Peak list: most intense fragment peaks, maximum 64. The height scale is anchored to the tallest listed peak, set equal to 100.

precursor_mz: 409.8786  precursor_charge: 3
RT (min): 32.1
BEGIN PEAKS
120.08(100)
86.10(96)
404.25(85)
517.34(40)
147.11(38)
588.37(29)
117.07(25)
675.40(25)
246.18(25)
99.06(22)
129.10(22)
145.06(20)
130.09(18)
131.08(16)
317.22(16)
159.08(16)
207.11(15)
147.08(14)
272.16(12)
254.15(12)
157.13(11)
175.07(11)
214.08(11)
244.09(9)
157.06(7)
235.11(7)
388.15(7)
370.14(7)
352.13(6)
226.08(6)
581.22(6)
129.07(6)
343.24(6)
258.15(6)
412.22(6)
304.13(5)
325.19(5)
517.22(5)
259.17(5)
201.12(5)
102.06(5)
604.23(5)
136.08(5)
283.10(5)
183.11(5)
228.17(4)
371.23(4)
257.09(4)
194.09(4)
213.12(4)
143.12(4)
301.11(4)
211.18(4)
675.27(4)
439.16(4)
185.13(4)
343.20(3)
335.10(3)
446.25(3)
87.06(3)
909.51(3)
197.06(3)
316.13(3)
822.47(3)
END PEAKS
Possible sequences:
  GSSSSFSAISAVK (99%)
Theoretical neutral mass: 1226.6143 Da; Explained intensity: 83%; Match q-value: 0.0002; Measured neutral mass: 1226.614 Da
Peak identities:
147.11,y1
246.18,y2
317.22,y3
404.25,y4
517.34,y5
259.17,y5^2
588.37,y6
675.40,y7
822.47,y8
909.51,y9
145.06,b2
129.10,y1-18
130.09,y1-17
228.17,y2-18
446.25,y9-18^2
214.08,b3-18
301.11,b4-18
388.15,b5-18
117.07,a2
131.08,internal-SA-28
147.08,internal-SS-28
157.06,internal-SS-18
157.13,internal-AI-28
159.08,internal-SA
175.07,internal-SS
183.11,internal-IS-18
185.13,internal-AI
201.12,internal-IS
207.11,internal-SF-28
235.11,internal-SF
254.15,internal-SAI-18
258.15,internal-SAV
272.16,internal-SAI
343.20,internal-AISA
371.23,internal-ISAV
86.10,immonium L/I
120.08,immonium F

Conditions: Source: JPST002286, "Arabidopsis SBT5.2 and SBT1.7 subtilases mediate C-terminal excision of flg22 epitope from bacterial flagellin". Experimental condition: organism: Arabidopsis thaliana; strain: Columbia; material: submerged culture medium; genotype: wild type; medium: B5 liquid medium with 1% sucrose; extract: Lys-C/trypsin digest. Enzyme used for proteolysis: trypsin. The fragmentation method was HCD, and the measurements were made on Q Exactive.